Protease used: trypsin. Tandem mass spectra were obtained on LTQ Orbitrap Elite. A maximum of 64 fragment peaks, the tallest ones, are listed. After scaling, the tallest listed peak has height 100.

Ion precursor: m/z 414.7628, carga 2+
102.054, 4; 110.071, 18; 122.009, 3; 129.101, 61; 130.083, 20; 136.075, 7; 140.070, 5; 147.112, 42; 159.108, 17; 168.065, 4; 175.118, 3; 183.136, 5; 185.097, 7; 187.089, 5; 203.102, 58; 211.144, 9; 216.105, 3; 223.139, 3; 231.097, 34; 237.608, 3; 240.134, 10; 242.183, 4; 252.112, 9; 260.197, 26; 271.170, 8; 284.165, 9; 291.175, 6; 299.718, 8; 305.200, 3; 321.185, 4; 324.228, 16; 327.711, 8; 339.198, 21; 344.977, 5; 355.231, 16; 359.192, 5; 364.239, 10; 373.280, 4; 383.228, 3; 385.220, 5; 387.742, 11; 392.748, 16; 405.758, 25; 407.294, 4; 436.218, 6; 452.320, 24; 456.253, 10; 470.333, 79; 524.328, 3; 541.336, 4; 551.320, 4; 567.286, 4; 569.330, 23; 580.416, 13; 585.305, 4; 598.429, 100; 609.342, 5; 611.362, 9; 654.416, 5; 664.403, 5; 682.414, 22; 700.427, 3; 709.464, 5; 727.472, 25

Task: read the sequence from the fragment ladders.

The neutral mass of the precursor (m/z 414.7628, 2+) is 827.511 Da.

y ions: C-terminus first, starting mass water plus a proton (19.018):
y1 147.112: +128.094 = K
y2 260.197: +113.085 = L/I
y3 373.280: +113.083 = L/I
y4 470.333: +97.053 = P
y5 598.429: +128.096 = K
y6 727.472: +129.043 = E
Last y ion to whole peptide (MH+): 101.05 = T

b ions in order from the N-terminus, measured from a proton (1.007):
b2 231.097: +230.090 = a gap, perhaps E + T, or M + V
b3 359.192: +128.095 = K
b5 569.330: +210.138 = a gap, perhaps L/I + P
b6 682.414: +113.084 = L/I
Last b ion to whole peptide (MH+, less water): 128.09 = K

This spectrum was matched to TEKPILK, which has a computed mass of 827.512 Da. The ladders do not distinguish L from I.

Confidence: 0.99
Peak labels: immonium E at 102.054, y1-H2O at 129.101, y1 at 147.112, a2 at 203.102, internal PI at 211.144, b2 at 231.097, y2 at 260.197, y5 2+ at 299.718, internal PIL at 324.228, y6-H2O 2+ at 355.231, b3 at 359.192, y6 2+ at 364.239, y3 at 373.280, precursor-H2O 2+ at 405.758, y4-H2O at 452.320, y4 at 470.333, a5 at 541.336, b5-H2O at 551.320, b5 at 569.330, y5 at 598.429, a6 at 654.416, b6-H2O at 664.403, b6 at 682.414, y6-H2O at 709.464, y6 at 727.472